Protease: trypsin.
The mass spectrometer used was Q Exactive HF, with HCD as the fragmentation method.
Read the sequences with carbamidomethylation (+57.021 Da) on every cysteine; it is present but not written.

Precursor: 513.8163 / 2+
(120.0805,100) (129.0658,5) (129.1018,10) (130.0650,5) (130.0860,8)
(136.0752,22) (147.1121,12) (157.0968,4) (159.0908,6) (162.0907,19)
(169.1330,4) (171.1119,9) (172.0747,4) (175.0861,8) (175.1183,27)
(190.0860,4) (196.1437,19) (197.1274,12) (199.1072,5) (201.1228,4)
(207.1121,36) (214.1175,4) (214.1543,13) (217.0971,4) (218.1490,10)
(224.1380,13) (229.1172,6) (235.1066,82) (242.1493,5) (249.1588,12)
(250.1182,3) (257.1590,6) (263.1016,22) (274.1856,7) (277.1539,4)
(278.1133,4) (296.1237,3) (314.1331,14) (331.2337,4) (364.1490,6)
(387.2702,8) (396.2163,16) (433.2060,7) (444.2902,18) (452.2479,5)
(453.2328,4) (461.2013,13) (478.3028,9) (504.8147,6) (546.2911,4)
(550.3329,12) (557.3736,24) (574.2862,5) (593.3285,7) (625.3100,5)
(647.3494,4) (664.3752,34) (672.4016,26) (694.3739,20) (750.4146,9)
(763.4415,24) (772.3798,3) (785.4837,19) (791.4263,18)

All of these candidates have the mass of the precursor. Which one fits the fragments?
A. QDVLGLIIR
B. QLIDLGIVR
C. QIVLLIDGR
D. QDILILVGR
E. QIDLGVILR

QLIDLGIVR, choice B.

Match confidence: very high, 99%
Annotated peaks: 175.1183 y1; 214.1543 a2; 224.1380 b2-H2O; 242.1493 b2; 257.1590 y2-NH3; 274.1856 y2; 387.2702 y3; 444.2902 y4; 452.2479 b4-H2O; 453.2328 b4-NH3; 504.8147 prec-H2O^2+; 557.3736 y5; 672.4016 y6; 785.4837 y7
Probable second peptide in the scan: FSPTDFLAK/2 at m/z 513.26, with 147.1121 y1; 218.1490 y2; 235.1066 b2; 331.2337 y3; 433.2060 b4; 478.3028 y4; 593.3285 y5; 694.3739 y6; 791.4263 y7